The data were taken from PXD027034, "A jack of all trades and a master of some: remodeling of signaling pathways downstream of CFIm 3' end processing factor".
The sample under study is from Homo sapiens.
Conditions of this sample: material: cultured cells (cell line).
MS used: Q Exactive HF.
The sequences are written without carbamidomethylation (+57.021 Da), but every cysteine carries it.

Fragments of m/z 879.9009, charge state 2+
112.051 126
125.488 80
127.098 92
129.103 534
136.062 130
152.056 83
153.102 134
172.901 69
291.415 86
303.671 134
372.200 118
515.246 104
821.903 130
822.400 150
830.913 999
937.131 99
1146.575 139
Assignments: nothing assigned
Match: no reliable match
Neutral mass: 1757.787 Da